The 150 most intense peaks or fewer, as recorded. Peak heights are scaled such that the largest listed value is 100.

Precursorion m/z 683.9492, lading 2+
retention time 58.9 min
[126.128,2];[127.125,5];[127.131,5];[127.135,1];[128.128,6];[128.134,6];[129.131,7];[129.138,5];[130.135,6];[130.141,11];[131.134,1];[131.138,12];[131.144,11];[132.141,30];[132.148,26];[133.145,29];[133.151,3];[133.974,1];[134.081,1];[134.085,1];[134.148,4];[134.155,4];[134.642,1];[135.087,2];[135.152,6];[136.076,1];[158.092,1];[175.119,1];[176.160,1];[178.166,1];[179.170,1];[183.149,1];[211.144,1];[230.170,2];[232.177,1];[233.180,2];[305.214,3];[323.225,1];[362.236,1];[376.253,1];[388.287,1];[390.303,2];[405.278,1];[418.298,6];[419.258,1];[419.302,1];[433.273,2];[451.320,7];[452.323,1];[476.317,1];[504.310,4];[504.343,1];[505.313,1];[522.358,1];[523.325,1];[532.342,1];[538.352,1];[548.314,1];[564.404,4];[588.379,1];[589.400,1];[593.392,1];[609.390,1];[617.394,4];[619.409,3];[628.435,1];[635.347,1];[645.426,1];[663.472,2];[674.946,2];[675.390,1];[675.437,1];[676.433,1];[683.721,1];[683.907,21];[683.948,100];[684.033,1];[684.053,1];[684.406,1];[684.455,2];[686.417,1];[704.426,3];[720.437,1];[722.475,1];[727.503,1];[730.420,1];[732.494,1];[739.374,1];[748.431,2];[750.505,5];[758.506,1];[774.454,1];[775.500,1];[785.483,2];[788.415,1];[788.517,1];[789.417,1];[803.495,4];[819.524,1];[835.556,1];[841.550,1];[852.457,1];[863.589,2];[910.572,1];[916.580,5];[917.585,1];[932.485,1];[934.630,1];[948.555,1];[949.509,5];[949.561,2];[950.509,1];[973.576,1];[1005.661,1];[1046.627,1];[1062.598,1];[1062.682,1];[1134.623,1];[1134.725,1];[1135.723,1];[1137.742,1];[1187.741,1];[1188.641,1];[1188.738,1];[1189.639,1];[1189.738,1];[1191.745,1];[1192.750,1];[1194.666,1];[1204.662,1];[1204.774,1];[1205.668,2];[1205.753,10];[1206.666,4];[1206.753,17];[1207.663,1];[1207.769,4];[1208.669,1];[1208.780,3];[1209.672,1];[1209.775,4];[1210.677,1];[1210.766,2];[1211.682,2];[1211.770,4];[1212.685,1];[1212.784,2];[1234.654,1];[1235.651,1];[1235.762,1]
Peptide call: [+304.2071]-GAALSVLK[+304.2071] (confidence 99%)
Molecular formula: C50[13C]14H113N11[15N]4O16
Monoisotopic mass: 1365.8841 Da
Error: -0.2 ppm
Share of listed intensity explained: 70%
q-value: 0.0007
Source protein: ubiquitinyl hydrolase 1 (Usp35, M0QWN7)
Residues: 324-331
Protein's organism: Mus musculus
Assigned peaks: 126.128 is reporter | 127.125 is reporter | 127.131 is reporter | 127.135 is reporter | 128.128 is reporter | 128.134 is reporter | 129.131 is reporter | 129.138 is reporter | 130.135 is reporter | 130.141 is reporter | 131.134 is reporter | 131.138 is reporter | 131.144 is reporter | 132.141 is reporter | 132.148 is reporter | 133.145 is reporter | 133.151 is reporter | 134.148 is reporter | 134.155 is reporter | 135.152 is reporter | 305.214 is tag ion | 362.236 is b1 | 405.278 is a2 | 433.273 is b2 | 451.320 is y1 | 452.323 is y1+i | 476.317 is a3 | 504.310 is b3 | 505.313 is b3+i | 564.404 is y2 | 589.400 is a4 | 617.394 is b4 | 663.472 is y3 | 674.946 is parent-H2O^2 | 675.437 is parent-NH3^2 | 676.433 is a5 | 683.948 is parent^2 | 686.417 is b5-H2O | 704.426 is b5 | 732.494 is y4-H2O | 750.505 is y4 | 775.500 is a6 | 785.483 is b6-H2O | 803.495 is b6 | 863.589 is y5 | 916.580 is b7 | 917.585 is b7+i | 934.630 is y6 | 1005.661 is y7

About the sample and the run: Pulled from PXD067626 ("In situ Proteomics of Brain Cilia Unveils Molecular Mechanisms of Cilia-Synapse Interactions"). Organism: Mus musculus. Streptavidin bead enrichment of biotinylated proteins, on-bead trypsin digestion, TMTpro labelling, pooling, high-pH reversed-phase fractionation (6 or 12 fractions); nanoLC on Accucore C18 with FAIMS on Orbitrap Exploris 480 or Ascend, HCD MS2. Recorded for this sample: extract: streptavidin-enriched biotinylated proteins; fraction: fraction 10. The digesting enzyme was trypsin. Fragmentation mode: HCD.